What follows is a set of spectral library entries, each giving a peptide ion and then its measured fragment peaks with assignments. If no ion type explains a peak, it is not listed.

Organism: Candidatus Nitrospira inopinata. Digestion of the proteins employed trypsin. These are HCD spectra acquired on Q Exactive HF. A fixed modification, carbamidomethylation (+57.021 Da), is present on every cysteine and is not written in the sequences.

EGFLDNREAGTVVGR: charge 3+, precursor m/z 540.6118
120.081 → 71 "imm F"
158.093 → 6 "y1-NH3"
159.077 → 4 "a2"
169.061 → 10 "b2-H2O"
173.129 → 5 "int TV-CO"
175.119 → 17 "y1"
183.113 → 3 "int TV-H2O"
187.072 → 10 "b2"
201.124 → 3 "int TV"
215.114 → 7 "y2-NH3"
232.141 → 10 "y2"
314.183 → 5 "y3-NH3"
316.130 → 5 "b3-H2O"
331.210 → 26 "y3"
334.140 → 4 "b3"
386.179 → 4 "int DNR"
400.195 → 3 "int NRE"
430.278 → 16 "y4"
472.768 → 6 "y9^2"
515.222 → 7 "int DNRE"
520.785 → 15 "y10-H2O^2"
529.790 → 100 "y10^2"
531.326 → 7 "y5"
578.298 → 21 "y11-H2O^2"
587.303 → 85 "y11^2"
588.348 → 25 "y6"
634.840 → 7 "y12-H2O^2"
643.845 → 54 "y12^2"
659.387 → 11 "y7"
717.380 → 20 "y13^2"
745.890 → 18 "y14^2"
770.420 → 3 "y8-H2O"
788.430 → 7 "y8"
814.385 → 4 "b7-H2O"
943.428 → 6 "b8-H2O"
1071.489 → 5 "b10-H2O"
Posterior probability: 99%

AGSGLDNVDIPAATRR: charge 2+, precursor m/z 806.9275
175.120 → 49 "y1"
240.135 → 5 "int PAA"
255.110 → 5 "b4-H2O"
258.146 → 5 "int SGL"
329.147 → 5 "int DNV"
358.210 → 12 "a5"
386.205 → 6 "b5"
483.222 → 6 "b6-H2O"
497.285 → 6 "int PAATR"
501.232 → 9 "b6"
548.302 → 6 "y10-NH3^2"
556.814 → 100 "y10^2"
598.246 → 9 "b7-NH3"
654.370 → 39 "y6-NH3"
671.396 → 26 "y6"
697.314 → 6 "b8-NH3"
742.897 → 9 "y14^2"
766.470 → 6 "y7-H2O"
767.455 → 13 "y7-NH3"
771.406 → 7 "y15^2"
784.481 → 62 "y7"
797.920 → 27 "precursor-H2O^2"
811.360 → 5 "b9-H2O"
829.371 → 25 "b9"
882.482 → 23 "y8-NH3"
899.509 → 9 "y8"
1095.586 → 6 "y10-NH3"
1210.620 → 9 "y11-NH3"
1438.729 → 8 "b15"
Posterior probability: 99%

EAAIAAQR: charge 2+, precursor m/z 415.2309
84.045 → 3 "imm E-H2O"
86.097 → 90 "imm L/I"
101.071 → 3 "imm Q"
102.056 → 6 "a1"
112.087 → 2 "imm R-NH3"
115.087 → 2 "int AA-CO"
143.082 → 2 "int AA"
157.134 → 23 "int AI-CO"
158.093 → 1 "y1-NH3"
173.092 → 21 "a2"
175.119 → 20 "y1"
183.077 → 12 "b2-H2O"
185.129 → 7 "int AI"
200.103 → 2 "int AQ"
201.087 → 15 "b2"
254.114 → 6 "b3-H2O"
256.166 → 2 "int AAI"
271.141 → 1 "int AAQ"
272.124 → 11 "b3"
279.672 → 2 "y5^2"
286.151 → 6 "y2-NH3"
303.178 → 5 "y2"
357.188 → 2 "y3-NH3"
367.198 → 5 "b4-H2O"
374.215 → 27 "y3"
428.225 → 4 "y4-NH3"
438.234 → 2 "b5-H2O"
445.252 → 100 "y4"
541.312 → 1 "y5-NH3"
558.337 → 21 "y5"
629.374 → 21 "y6"
700.409 → 3 "y7"
Posterior probability: 99%

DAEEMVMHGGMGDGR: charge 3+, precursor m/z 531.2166
110.072 → 41 "imm H"
158.093 → 7 "y1-NH3"
159.077 → 100 "a2"
173.093 → 7 "int AE-CO"
175.119 → 31 "y1"
187.072 → 44 "b2"
201.088 → 6 "int AE"
203.122 → 11 "int MV-CO"
231.098 → 5 "int EE-CO"
231.117 → 7 "int MV"
232.141 → 62 "y2"
233.096 → 6 "int EM-CO"
241.082 → 7 "int EE-H2O"
241.112 → 5 "int MH-CO"
259.093 → 20 "int EE"
261.091 → 11 "int EM"
269.107 → 14 "int MH"
316.115 → 8 "b3"
360.159 → 7 "int EMV"
372.123 → 10 "int EEM-H2O"
390.134 → 11 "int EEM"
393.670 → 51 "y8^2"
404.190 → 7 "y4"
459.190 → 22 "y9^2"
508.725 → 14 "y10^2"
574.245 → 16 "y11^2"
592.251 → 14 "y6"
629.761 → 11 "y12-H2O^2"
638.767 → 8 "y12^2"
649.274 → 77 "y7"
694.283 → 9 "y13-H2O^2"
703.289 → 7 "y13^2"
786.332 → 45 "y8"
917.373 → 29 "y9"
1016.441 → 8 "y10"
Posterior probability: 99%

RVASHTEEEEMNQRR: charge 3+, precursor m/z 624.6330
157.109 → 8 "y1-H2O"
175.119 → 28 "y1"
230.144 → 4 "y3^2"
231.098 → 4 "int TE"
276.157 → 12 "b5^2"
317.675 → 8 "b6-H2O^2"
326.680 → 11 "b6^2"
352.685 → 22 "y5^2"
382.198 → 5 "b7-H2O^2"
391.202 → 10 "b7^2"
414.247 → 6 "b4"
417.207 → 20 "y6^2"
446.718 → 4 "b8-H2O^2"
455.724 → 12 "b8^2"
481.728 → 18 "y7^2"
511.242 → 3 "b9-H2O^2"
520.245 → 9 "b9^2"
523.311 → 3 "a5"
546.249 → 16 "y8^2"
551.306 → 11 "b5"
556.297 → 8 "y4-NH3"
584.766 → 9 "b10^2"
618.628 → 16 "precursor-H2O^3"
618.958 → 100 "precursor-NH3^3"
652.354 → 3 "b6"
661.294 → 5 "y10^2"
687.336 → 9 "y5-NH3"
729.824 → 5 "y11^2"
753.401 → 3 "a7"
781.396 → 6 "b7"
808.860 → 14 "y13^2"
816.379 → 8 "y6-NH3"
849.389 → 13 "b14^2"
849.886 → 15 "y14-NH3^2"
858.394 → 36 "y14^2"
882.446 → 3 "a8"
910.438 → 9 "b8"
945.425 → 7 "y7-NH3"
1039.481 → 6 "b9"
1074.464 → 6 "y8-NH3"
1168.527 → 6 "b10"
1203.513 → 6 "y9-NH3"
Posterior probability: 99%

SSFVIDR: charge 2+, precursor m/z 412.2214
60.045 → 18 "a1"
72.082 → 35 "imm V"
86.097 → 34 "imm L/I"
112.087 → 5 "imm R-NH3"
120.081 → 100 "imm F"
147.077 → 39 "a2"
157.061 → 4 "b2-H2O"
157.109 → 2 "y1-H2O"
158.093 → 5 "y1-NH3"
175.072 → 19 "b2"
175.119 → 56 "y1"
185.165 → 5 "int VI-CO"
207.113 → 12 "int SF-CO"
213.160 → 2 "int VI"
219.150 → 25 "int FV-CO"
229.118 → 2 "int ID"
235.108 → 4 "int SF"
247.145 → 8 "int FV"
273.120 → 9 "y2-NH3"
290.146 → 9 "y2"
304.130 → 18 "b3-H2O"
322.140 → 5 "b3"
325.188 → 3 "y5^2"
386.204 → 5 "y3-NH3"
403.231 → 60 "y3"
502.299 → 52 "y4"
649.368 → 31 "y5"
736.404 → 2 "y6"
Posterior probability: 99%